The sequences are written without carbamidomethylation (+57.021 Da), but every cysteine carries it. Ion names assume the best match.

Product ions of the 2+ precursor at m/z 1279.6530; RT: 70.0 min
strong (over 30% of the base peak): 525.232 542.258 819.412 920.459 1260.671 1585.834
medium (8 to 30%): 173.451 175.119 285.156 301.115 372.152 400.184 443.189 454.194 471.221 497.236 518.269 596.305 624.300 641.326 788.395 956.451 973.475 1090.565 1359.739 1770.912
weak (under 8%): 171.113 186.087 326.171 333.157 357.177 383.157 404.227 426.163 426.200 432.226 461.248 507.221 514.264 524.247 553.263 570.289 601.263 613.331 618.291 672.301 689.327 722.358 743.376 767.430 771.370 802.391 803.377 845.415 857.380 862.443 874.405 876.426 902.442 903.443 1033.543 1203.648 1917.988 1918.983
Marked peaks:
175.119 y1
404.227 y3
461.248 y4
518.269 y5
722.358 y7
819.412 y8
920.459 y9
1033.543 y10
1090.565 y11
1203.648 y12
1260.671 y13
1359.739 y14
1585.834 y16
1770.912 y18
1917.988 y19
171.113 b2
357.177 b4
471.221 b5
542.258 b6
641.326 b7
788.395 b8
845.415 b9
973.475 b10
802.391 y8-NH3
902.442 y9-H2O
454.194 b5-NH3
524.247 b6-H2O
525.232 b6-NH3
624.300 b7-NH3
771.370 b8-NH3
956.451 b10-NH3
514.264 a6
613.331 a7
186.087 NA internal
285.156 NAV internal
301.115 ADN internal
326.171 PEV internal
333.157 FGQ internal
372.152 AADN internal
400.184 DNAV internal
432.226 NAVF internal
903.443 y9-H2O 13C
1918.983 y19 13C
Possible peptides:
1) VAADNAVFGQPEVGLGITPGFGGTQR	confident, 99%
PTMs: none
Elemental formula: C113H176N32O36
Bond coverage: 20 of 25
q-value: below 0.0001
Neutral mass: 2557.291 Da

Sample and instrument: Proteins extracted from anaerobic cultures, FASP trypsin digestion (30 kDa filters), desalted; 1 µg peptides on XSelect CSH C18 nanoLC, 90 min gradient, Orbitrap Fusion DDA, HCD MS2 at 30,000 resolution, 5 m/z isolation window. Sample conditions: organism: mouse cecal microbiota; treatment: 100% U-13C glucose labelling; medium: deoxygenated M9 medium with 0.3 g/L sodium thioglycolate; setting: anaerobic incubation. The digest was prepared with trypsin. The instrument was Orbitrap Fusion Lumos, and the fragmentation method was HCD.